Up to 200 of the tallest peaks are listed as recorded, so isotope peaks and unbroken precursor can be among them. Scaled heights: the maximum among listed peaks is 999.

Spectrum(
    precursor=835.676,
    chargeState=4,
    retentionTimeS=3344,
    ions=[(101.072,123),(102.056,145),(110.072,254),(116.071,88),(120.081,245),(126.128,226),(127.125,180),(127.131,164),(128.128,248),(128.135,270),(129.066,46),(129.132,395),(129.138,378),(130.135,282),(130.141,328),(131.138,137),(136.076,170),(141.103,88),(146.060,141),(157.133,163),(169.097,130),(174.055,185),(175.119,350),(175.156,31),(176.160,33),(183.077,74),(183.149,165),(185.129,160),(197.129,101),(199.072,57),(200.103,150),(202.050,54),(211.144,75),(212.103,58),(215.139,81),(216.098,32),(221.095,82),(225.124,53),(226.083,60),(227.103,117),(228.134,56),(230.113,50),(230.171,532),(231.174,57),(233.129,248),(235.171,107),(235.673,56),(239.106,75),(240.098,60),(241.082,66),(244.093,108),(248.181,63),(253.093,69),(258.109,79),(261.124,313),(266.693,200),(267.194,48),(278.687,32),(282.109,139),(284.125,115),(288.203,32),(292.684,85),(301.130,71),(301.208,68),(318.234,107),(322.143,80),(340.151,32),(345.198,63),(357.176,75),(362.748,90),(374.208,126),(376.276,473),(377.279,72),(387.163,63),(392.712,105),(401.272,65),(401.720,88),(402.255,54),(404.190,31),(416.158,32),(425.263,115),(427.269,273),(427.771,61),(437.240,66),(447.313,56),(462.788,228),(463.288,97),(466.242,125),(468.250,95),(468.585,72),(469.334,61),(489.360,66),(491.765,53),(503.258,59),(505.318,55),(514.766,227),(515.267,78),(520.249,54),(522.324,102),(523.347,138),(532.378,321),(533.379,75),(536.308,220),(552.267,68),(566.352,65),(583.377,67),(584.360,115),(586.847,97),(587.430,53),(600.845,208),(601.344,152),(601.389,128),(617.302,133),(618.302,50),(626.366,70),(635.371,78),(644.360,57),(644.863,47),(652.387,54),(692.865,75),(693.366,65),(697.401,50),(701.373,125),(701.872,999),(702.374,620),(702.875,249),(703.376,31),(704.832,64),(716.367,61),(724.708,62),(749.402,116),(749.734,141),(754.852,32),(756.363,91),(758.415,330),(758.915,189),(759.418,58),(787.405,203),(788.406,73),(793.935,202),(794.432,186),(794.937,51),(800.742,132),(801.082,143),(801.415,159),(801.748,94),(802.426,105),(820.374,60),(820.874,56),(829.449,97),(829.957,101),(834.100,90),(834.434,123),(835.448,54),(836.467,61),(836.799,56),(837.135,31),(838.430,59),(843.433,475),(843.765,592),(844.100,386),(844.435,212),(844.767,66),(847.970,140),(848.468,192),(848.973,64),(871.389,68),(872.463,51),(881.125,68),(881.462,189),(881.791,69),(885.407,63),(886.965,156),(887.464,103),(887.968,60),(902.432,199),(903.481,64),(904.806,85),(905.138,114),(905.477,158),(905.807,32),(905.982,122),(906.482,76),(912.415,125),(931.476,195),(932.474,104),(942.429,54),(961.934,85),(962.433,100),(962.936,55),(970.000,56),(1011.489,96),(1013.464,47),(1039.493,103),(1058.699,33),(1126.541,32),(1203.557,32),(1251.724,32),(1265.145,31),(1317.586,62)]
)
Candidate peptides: {"[TMT6plex]-DRVEQIAAIAQELNELDYHDAVNVNDR": "90%"}
PTMs: a TMT 6/10/11-plex tag on the N-terminus | Molecular formula: C139[13C]4H228N41[15N]O50 | Theoretical neutral mass: 3338.6694 Da | Intensity explained: 22% | Backbone bonds with an ion: 10 of 26 | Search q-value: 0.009 | Neutral mass: 3338.675 Da | Order not fixed by the main ion series: R2-L16, D17-Y18, N25-D26
Annotation:
- 101.072: Q immonium
- 102.056: E immonium
- 110.072: H immonium
- 126.128: tag reporter
- 127.125: tag reporter
- 127.131: tag reporter
- 128.128: tag reporter
- 128.135: tag reporter
- 129.132: tag reporter
- 129.138: tag reporter
- 130.135: tag reporter
- 130.141: tag reporter
- 131.138: tag reporter
- 136.076: Y immonium
- 175.119: y1
- 230.171: whole tag
- 231.174: whole tag 13C
- 345.198: b1
- 387.163: y3-17
- 404.190: y3
- 503.258: y4
- 520.249: y9^2
- 617.302: y5
- 618.302: y5 13C
- 716.367: y6
- 787.405: y7
- 788.406: y7 13C
- 885.407: y8-17
- 902.432: y8
- 1013.464: y17-18^2
- 1039.493: y9
- 1317.586: y11

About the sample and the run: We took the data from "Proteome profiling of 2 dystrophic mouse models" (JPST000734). Species: Mus musculus. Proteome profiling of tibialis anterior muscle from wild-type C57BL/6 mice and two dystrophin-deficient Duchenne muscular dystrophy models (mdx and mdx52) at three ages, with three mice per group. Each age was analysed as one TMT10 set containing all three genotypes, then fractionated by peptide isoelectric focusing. Recorded for this sample: strain: C57BL/6 background; material: tibialis anterior muscle; health: mixed: healthy and Duchenne muscular dystrophy models; multiplexed genotypes: wild type, mdx, mdx52 (3 mice each); fraction: IEF fraction 25. The peptides result from digestion with trypsin. The peptide ions were fragmented by HCD; the mass spectrometer was Q Exactive.